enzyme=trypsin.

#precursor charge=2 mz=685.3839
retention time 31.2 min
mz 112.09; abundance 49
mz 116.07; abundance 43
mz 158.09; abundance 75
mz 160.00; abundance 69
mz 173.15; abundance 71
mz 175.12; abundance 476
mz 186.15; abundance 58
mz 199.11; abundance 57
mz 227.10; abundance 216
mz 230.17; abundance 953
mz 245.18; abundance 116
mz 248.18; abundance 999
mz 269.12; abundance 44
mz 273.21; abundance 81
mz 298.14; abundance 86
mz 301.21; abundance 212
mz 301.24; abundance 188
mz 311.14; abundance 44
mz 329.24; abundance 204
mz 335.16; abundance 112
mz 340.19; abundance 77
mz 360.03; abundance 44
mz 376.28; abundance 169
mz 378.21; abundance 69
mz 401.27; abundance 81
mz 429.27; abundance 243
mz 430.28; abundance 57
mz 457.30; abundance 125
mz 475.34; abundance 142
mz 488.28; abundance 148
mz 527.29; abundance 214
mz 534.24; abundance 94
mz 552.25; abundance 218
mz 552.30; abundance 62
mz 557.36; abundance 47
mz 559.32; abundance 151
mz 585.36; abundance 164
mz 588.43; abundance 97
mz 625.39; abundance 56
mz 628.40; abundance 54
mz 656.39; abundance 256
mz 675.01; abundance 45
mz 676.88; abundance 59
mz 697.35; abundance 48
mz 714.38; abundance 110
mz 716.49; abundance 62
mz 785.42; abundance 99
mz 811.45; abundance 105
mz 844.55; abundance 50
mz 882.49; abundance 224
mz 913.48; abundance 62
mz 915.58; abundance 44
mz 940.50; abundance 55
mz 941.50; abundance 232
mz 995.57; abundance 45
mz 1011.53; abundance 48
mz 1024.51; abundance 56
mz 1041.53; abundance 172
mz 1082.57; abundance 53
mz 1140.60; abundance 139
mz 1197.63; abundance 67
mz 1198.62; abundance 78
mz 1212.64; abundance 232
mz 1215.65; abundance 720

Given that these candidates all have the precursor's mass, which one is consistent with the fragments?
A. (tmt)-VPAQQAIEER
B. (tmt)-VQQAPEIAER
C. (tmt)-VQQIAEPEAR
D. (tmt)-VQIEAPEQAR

B - (tmt)-VQQAPEIAER. Counting the matched b and y ions gives 4 for A, 12 for B, 8 for C and 5 for D.

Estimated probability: 99%
Labelled peaks:
- y(1), 175.12
- y(4), 488.28
- y(6), 714.38
- y(7), 785.42
- y(8), 913.48
- y(9), 1041.53
- b(1), 329.24
- b(2), 457.30
- b(3), 585.36
- b(4), 656.39
- b(6), 882.49
- b(7), 995.57
- y(1)-NH3, 158.09
- y(6)-NH3, 697.35
- y(9)-NH3, 1024.51
- a(1), 301.24
- a(3), 557.36
- a(4), 628.40
- p-NH3²⁺, 676.88
- internal APE, 298.14
- internal PEI, 340.19
- imm R-NH3, 112.09
- tag ion, 230.17